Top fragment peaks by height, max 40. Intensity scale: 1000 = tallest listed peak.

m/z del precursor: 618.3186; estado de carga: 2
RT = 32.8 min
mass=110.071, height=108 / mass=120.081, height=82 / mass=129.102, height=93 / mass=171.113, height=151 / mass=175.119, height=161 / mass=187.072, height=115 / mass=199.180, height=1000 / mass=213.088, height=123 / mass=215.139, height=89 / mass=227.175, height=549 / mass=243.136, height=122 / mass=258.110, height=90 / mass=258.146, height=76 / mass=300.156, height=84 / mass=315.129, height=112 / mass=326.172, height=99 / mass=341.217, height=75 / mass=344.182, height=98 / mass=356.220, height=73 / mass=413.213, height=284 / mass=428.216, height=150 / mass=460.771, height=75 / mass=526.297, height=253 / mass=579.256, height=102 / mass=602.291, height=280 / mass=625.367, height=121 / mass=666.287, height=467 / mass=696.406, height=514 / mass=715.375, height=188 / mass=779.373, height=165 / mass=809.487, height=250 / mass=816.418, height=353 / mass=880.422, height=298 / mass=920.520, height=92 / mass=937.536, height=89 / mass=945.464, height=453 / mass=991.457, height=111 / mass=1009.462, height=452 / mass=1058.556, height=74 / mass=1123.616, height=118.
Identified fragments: 175.119 (y1); 199.180 (a2); 215.139 (int(TL)); 227.175 (b2); 243.136 (int(LE)); 326.172 (int(LET-H2O)); 344.182 (int(LET)); 356.220 (b3); 579.256 (y4); 602.291 (y5-CH4SO); 666.287 (y5); 715.375 (y6-CH4SO); 779.373 (y6); 816.418 (y7-CH4SO); 880.422 (y7); 945.464 (y8-CH4SO); 991.457 (y8-H2O); 1009.462 (y8); 1058.556 (y9-CH4SO)
First choice: LLETLSQM[+15.9949]ER, probability 99%
Mods: oxidation on M8 | Theoretical neutral mass: 1234.6227 Da | Precursor mass error: -0.1 ppm | Species: Homo sapiens | Neutral mass: 1234.623 Da
Probable co-eluting peptide: LGEQIAVIHEK (2+, m/z 618.85): 171.113 (b2); 300.156 (b3); 413.213 (y3); 428.216 (b4); 526.297 (y4); 625.367 (y5); 696.406 (y6); 809.487 (y7); 1123.616 (y10)

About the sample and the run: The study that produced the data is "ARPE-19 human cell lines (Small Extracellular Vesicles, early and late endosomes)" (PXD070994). Species: Homo sapiens. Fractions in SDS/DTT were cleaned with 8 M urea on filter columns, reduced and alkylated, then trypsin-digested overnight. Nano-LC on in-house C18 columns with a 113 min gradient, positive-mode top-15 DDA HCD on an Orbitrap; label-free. Sample conditions: strain: ARPE-19; material: late endosomes; genotype: wild type. Digestion of the proteins employed trypsin. MS instrument: Q Exactive HF.